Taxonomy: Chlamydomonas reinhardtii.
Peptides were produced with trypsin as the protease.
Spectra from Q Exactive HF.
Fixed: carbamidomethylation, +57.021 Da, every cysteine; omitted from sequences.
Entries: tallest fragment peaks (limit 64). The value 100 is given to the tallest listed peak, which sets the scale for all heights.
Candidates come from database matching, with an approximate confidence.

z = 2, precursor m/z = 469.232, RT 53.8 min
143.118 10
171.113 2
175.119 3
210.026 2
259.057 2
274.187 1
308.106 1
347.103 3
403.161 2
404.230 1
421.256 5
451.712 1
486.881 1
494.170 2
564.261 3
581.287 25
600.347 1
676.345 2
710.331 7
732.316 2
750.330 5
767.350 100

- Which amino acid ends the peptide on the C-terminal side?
  R, arginine.

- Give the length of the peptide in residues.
  A total of 8 residues.

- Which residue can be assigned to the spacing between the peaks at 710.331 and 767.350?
  Difference 57.019, in line with glycine (G) (residue mass 57.021).

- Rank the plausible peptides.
  GIGECFVR
Probability: 99%

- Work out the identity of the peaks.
  767.350 = y6+, 581.287 = y4+, 143.118 = a2+, 710.331 = y5+, 421.256 = y3+, 750.330 = y6-NH3+, 347.103 = internal GEC, 175.119 = y1+, 564.261 = y4-NH3+, 171.113 = b2+, 494.170 = internal GECF, 404.230 = y3-NH3+, 308.106 = internal CF, 274.187 = y2+

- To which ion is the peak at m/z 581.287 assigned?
  The peak at m/z 581.287 is y4+: the last 4 residues (CFVR), charge 1+.

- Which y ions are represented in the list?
  y1, y2, y3, y4, y5 and y6.

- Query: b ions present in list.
  b2.

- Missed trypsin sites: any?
  Missed sites: 0.